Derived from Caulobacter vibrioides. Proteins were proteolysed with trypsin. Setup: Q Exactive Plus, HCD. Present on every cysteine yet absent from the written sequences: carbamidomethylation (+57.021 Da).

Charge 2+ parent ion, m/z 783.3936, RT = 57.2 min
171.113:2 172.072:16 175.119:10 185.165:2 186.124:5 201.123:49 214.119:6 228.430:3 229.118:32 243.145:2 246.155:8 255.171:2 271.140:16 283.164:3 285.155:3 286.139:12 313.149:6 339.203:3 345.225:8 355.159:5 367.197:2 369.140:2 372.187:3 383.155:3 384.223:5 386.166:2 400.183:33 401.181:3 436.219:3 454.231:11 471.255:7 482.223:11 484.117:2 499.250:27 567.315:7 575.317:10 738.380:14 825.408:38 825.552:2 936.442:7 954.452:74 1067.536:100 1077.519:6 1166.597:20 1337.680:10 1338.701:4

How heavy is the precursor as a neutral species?
1564.773 Da, found by subtracting 1.00728 from the m/z and multiplying the difference by 2.

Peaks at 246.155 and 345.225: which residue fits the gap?
The match is valine (V): gap 99.070, residue mass 99.068.

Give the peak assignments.
171.113 [LG internal]; 172.072 [GN internal]; 175.119 [y1]; 186.124 [NV-CO internal]; 201.123 [a2]; 214.119 [NV internal]; 229.118 [b2]; 246.155 [y2]; 271.140 [GNV internal]; 285.155 [LGN internal]; 286.139 [b3]; 345.225 [y3]; 372.187 [a4]; 383.155 [b4-NH3]; 384.223 [LGNV internal]; 400.183 [b4]; 471.255 [a5]; 482.223 [b5-NH3]; 499.250 [b5]; 575.317 [y5]; 738.380 [y6]; 825.408 [y7]; 936.442 [y8-H2O]; 954.452 [y8]; 1067.536 [y9]; 1166.597 [y10]; 1337.680 [y12]

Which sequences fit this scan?
DLGNVIESYTEVAR
Est. probability: 99%

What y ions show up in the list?
y1, y2, y3, y5, y6, y7, y8, y9, y10 and y12.

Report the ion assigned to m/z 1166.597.
m/z 1166.597 is labelled y10, which refers to the last 10 residues (VIESYTEVAR), charge 1+.